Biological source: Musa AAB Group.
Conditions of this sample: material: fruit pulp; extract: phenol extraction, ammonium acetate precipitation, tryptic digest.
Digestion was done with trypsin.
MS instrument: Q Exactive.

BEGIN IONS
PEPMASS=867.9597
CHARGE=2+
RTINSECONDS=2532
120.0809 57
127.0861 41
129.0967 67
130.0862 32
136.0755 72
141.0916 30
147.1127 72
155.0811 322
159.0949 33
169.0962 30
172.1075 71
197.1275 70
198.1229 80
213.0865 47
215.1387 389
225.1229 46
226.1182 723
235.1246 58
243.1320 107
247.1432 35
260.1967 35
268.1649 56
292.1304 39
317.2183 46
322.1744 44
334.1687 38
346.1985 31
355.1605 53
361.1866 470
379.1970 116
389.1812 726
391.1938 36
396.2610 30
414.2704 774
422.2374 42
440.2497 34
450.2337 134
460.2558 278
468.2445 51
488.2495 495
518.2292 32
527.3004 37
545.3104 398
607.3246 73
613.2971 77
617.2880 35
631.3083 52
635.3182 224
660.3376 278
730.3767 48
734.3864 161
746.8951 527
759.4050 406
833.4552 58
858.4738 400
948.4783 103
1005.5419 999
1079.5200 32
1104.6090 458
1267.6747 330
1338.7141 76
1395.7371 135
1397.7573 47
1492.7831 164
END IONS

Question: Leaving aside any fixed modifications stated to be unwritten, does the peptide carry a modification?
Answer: No, none.

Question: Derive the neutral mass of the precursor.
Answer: (m/z − 1.00728) × 2 = 1733.905 Da.

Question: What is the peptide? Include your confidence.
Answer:
* ELPGAYVFVVDMPGLK [0.99]

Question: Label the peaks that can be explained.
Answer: 120.0809 Imm-F, 127.0861 internal PG-CO, 130.0862 y1-NH3, 136.0755 Imm-Y, 147.1127 y1, 155.0811 internal PG, 215.1387 a2, 225.1229 b2-H2O, 226.1182 internal PGA, 243.1320 b2, 247.1432 internal VF, 260.1967 y2, 268.1649 internal LPG, 292.1304 internal GAY, 317.2183 y3, 322.1744 b3-H2O, 379.1970 b4-H2O, 389.1812 internal PGAY, 391.1938 internal GAYV, 396.2610 y4-H2O, 414.2704 y4, 440.2497 a5, 450.2337 b5-H2O, 468.2445 b5, 488.2495 internal PGAYV, 545.3104 y5, 613.2971 b6-H2O, 631.3083 b6, 635.3182 internal PGAYVF, 660.3376 y6, 730.3767 b7, 746.8951 y14++, 759.4050 y7, 858.4738 y8, 1005.5419 y9, 1104.6090 y10, 1267.6747 y11, 1338.7141 y12, 1395.7371 y13, 1492.7831 y14

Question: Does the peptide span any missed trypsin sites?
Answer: None present.

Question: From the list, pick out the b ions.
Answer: b2, b5, b6 and b7.

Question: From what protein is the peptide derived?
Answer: (wild Malaysian banana) hypothetical protein (GSMUA_324010.1, A0A804KYL6, Musa acuminata), residues 53 to 68; number of other genes with the same peptide: 1.